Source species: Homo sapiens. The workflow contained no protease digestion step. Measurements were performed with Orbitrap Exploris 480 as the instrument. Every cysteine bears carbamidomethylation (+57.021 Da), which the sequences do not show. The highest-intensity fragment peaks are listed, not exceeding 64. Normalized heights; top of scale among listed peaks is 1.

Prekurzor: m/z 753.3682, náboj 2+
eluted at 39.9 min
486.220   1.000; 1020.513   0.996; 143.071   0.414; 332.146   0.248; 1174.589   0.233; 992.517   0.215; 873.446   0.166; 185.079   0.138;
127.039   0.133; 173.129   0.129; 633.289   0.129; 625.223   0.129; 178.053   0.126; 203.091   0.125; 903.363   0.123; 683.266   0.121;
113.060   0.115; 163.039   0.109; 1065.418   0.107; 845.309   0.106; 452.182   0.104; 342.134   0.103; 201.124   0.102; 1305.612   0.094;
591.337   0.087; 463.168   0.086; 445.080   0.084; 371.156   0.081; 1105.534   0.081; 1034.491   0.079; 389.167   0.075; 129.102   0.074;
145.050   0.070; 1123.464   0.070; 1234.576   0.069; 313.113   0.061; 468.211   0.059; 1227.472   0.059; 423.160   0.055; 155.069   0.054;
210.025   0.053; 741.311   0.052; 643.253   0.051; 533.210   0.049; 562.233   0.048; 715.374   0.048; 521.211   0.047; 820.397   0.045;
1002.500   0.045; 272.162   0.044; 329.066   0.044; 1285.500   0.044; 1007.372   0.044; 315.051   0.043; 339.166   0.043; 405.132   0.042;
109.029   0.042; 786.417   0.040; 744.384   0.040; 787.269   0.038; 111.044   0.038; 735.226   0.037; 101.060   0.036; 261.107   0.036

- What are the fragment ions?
  332.146: y3 +PSE
389.167: y4 +G
486.220: y5 +P
633.289: y6 +F
1034.491: y10
1105.534: y11 +A
1234.576: y12 +E
1305.612: y13 +A
201.124: b2 +SL
272.162: b3 +A
715.374: b7
786.417: b8 +A
873.446: b9 +S
1020.513: b10 +F
1174.589: b12 +PG
371.156: y4-H2O
468.211: y5-H2O
1002.500: b10-H2O
173.129: a2
992.517: a10
339.166: int(PGPS)

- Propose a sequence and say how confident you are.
  SLAEASRASFPGPSE (almost certain, 99%)

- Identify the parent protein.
  Growth/differentiation factor 15 (GDF15, Q99988), residues 31 to 45.

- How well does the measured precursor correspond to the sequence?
  With a calculated m/z of 753.3652, the error comes to +4.0 ppm.

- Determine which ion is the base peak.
  That's y5 at m/z 486.220, in other words the last 5 residues (PGPSE), charge 1+.